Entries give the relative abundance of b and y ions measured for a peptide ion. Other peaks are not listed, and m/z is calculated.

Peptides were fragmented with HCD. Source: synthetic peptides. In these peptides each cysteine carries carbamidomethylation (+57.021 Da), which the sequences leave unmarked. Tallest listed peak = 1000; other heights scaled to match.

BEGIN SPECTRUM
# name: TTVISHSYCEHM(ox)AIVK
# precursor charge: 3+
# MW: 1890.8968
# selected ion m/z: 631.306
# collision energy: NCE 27
(845.4080 1000) = y14^2; (795.8738 860) = y13^2; (739.3318 660) = y12^2; (203.1026 300) = b2; (695.8157 230) = y11^2; (302.1711 130) = b3; (627.2863 120) = y10^2; (823.8687 120) = b14^2; (895.9318 110) = y15^2; (767.3267 100) = b13^2;
(873.4029 90) = b15^2; (147.1128 80) = y1; (246.1812 80) = y2; (714.3967 60) = y6; (843.4393 50) = y7; (1253.5653 50) = y10; (357.7020 40) = y6^2; (1166.5333 40) = y9; (415.2551 30) = b4; (583.7703 30) = y9^2;
(731.8081 30) = b12^2; (1003.4700 30) = y8; (430.3024 20) = y4; (502.2386 20) = y8^2; (577.3378 20) = y5
END SPECTRUM

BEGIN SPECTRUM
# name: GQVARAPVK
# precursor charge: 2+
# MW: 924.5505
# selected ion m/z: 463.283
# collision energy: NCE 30
(740.4777 1000) = y7; (186.0873 880) = b2; (147.1128 830) = y1; (641.4093 720) = y6; (779.4523 670) = b8; (583.3311 140) = b6; (370.7425 130) = y7^2; (340.6956 120) = b7^2; (343.2340 80) = y3; (434.7718 80) = y8^2
END SPECTRUM

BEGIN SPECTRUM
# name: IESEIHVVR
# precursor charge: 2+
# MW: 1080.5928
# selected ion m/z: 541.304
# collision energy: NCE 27
(839.4734 1000) = y7; (420.2403 500) = y7^2; (243.1339 370) = b2; (510.3147 320) = y4; (484.7616 280) = y8^2; (968.5160 270) = y8; (623.3987 190) = y5; (752.4413 110) = y6; (373.2558 100) = y3; (459.2086 90) = b4;
(175.1190 80) = y1; (330.1660 70) = b3; (274.1874 60) = y2; (312.2030 60) = y5^2; (709.3515 50) = b6; (808.4199 40) = b7; (572.2926 30) = b5; (907.4883 30) = b8; (376.7243 20) = y6^2
END SPECTRUM

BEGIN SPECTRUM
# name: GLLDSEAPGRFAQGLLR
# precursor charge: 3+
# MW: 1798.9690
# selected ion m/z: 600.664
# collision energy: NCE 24
(758.8970 1000) = y14^2; (815.4390 580) = y15^2; (701.3835 540) = y13^2; (557.8276 420) = y10^2; (593.3462 340) = y11^2; (657.8675 200) = y12^2; (171.1128 150) = b2; (284.1969 90) = b3; (399.2238 60) = b4; (686.3356 40) = b7;
(615.2985 30) = b6; (486.2558 20) = b5; (586.3671 20) = y5; (458.3085 10) = y4; (509.3012 10) = y9^2
END SPECTRUM

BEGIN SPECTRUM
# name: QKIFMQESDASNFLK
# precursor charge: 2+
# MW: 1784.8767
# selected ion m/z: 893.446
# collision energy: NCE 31
(370.2449 1000) = b3; (1416.6464 820) = y12; (1269.5780 550) = y11; (1529.7305 470) = y13; (679.3774 430) = y6; (1010.4789 430) = y9; (1138.5375 430) = y10; (881.4363 370) = y8; (147.1128 340) = y1; (257.1608 310) = b2;
(260.1969 300) = y2; (829.4163 290) = y14^2; (608.3402 260) = y5; (407.2653 200) = y3; (521.3082 180) = y4; (794.4043 180) = y7; (517.3133 130) = b4; (648.3538 100) = b5; (635.2926 40) = y11^2; (690.3167 40) = b12^2;
(820.3929 40) = b14^2; (905.4550 40) = b7; (1107.5139 40) = b9
END SPECTRUM

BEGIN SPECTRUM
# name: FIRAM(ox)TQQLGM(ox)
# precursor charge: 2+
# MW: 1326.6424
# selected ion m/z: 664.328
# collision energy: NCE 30
(223.0747 1000) = y2; (166.0532 560) = y1; (1105.5823 450) = b9; (992.4982 430) = b8; (336.1588 290) = y3; (864.4396 210) = b7; (496.7527 190) = b8^2; (1162.6038 190) = b10; (635.3334 110) = b5; (417.2609 80) = b3;
(432.7234 70) = b7^2; (464.2173 70) = y4; (736.3810 60) = b6; (1067.4972 40) = y9; (553.2948 30) = b9^2; (581.8055 30) = b10^2; (261.1598 20) = b2; (693.3236 20) = y6; (592.2759 10) = y5
END SPECTRUM

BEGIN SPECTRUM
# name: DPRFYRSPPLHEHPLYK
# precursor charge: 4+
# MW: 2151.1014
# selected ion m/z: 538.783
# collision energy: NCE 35
(147.1128 1000) = y1; (567.3087 667) = y9^2; (310.1761 519) = y2; (520.3130 519) = y4; (329.1896 148) = y5^2; (260.6601 111) = y4^2; (462.2403 111) = y7^2; (544.9392 111) = b13^3; (615.3250 111) = b10^2; (657.3719 111) = y5;
(423.2602 74) = y3; (491.9369 74) = y12^3; (615.8351 74) = y10^2; (737.4017 74) = y12^2; (786.4145 74) = y6; (213.0870 37) = b2; (393.7109 37) = y6^2; (461.7301 37) = b7^2; (748.3757 37) = b12^2
END SPECTRUM

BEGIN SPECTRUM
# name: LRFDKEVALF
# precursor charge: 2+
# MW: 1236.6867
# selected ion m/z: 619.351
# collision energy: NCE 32
(959.5309 1000) = b8; (480.2691 790) = b8^2; (789.4254 790) = b6; (888.4938 620) = b7; (279.1703 580) = y2; (536.8111 560) = b9^2; (532.2878 530) = b4; (444.7505 520) = b7^2; (395.2163 360) = b6^2; (166.0863 340) = y1;
(660.3828 340) = b5; (270.1924 120) = b2; (1072.6150 110) = b9; (330.6950 50) = b5^2; (350.2074 40) = y3; (706.4134 20) = y6; (968.5088 20) = y8; (449.2758 10) = y4
END SPECTRUM

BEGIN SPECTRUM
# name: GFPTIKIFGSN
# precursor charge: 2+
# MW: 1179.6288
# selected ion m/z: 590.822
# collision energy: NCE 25
(488.7767 1000) = y9^2; (976.5462 110) = y9; (133.0608 50) = y1; (205.0972 50) = b2; (778.4457 50) = y7; (879.4935 50) = y8; (665.3617 40) = y6; (757.4607 30) = b7; (220.0928 20) = y2; (277.1143 20) = y3;
(424.1827 20) = y4; (904.5291 10) = b8
END SPECTRUM

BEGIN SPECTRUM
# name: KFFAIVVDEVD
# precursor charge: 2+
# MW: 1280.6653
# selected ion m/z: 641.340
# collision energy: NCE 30
(1049.5667 1000) = b9; (706.4286 510) = b6; (607.3602 500) = b5; (233.1132 420) = y2; (920.5240 410) = b8; (805.4971 310) = b7; (134.0448 160) = y1; (494.2762 90) = b4; (423.2391 60) = b3; (403.2522 50) = b7^2;
(675.3196 50) = y6; (353.7180 40) = b6^2; (276.1707 30) = b2; (576.2512 30) = y5; (1148.6350 30) = b10; (362.1558 20) = y3; (460.7657 20) = b8^2; (477.1827 20) = y4
END SPECTRUM

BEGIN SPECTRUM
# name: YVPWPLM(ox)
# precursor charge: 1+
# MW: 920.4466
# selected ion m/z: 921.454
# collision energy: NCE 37
(376.1901 1000) = y3; (166.0532 530) = y1; (279.1373 430) = y2; (263.1390 90) = b2; (562.2694 90) = y4; (659.3221 30) = y5; (360.1918 10) = b3
END SPECTRUM

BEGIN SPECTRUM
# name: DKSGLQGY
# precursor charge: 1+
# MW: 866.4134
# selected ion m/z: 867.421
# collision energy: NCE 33
(501.2667 1000) = b5; (629.3253 850) = b6; (367.1612 670) = y3; (244.1292 470) = b2; (752.3937 430) = y7; (388.1827 340) = b4; (686.3468 320) = b7; (624.2988 300) = y6; (182.0812 250) = y1; (331.1612 230) = b3;
(480.2453 230) = y4
END SPECTRUM

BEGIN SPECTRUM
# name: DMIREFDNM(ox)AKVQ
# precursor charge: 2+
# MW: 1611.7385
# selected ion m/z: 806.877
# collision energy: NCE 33
(147.0764 1000) = y1; (907.3978 760) = b7; (1239.5133 490) = b10; (1021.4407 440) = b8; (246.1448 420) = y2; (584.7417 420) = b9^2; (733.8420 400) = b12^2; (374.2398 360) = y3; (1168.4762 280) = b9; (247.0747 240) = b2;
(792.3709 200) = b6; (511.2240 170) = b8^2; (516.2599 150) = b4; (445.2769 130) = y4; (645.3025 110) = b5; (706.3552 80) = y6; (360.1588 50) = b3; (454.2025 50) = b7^2
END SPECTRUM

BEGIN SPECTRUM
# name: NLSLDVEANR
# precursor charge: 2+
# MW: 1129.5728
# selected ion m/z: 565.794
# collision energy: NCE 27
(903.4531 1000) = y8; (228.1343 490) = b2; (703.3369 360) = y6; (816.4210 300) = y7; (588.3100 150) = y5; (489.2416 130) = y4; (315.1663 90) = b3; (360.1990 60) = y3; (543.2773 30) = b5; (289.1619 20) = y2;
(508.7722 20) = y9^2; (175.1190 10) = y1; (408.7141 10) = y7^2
END SPECTRUM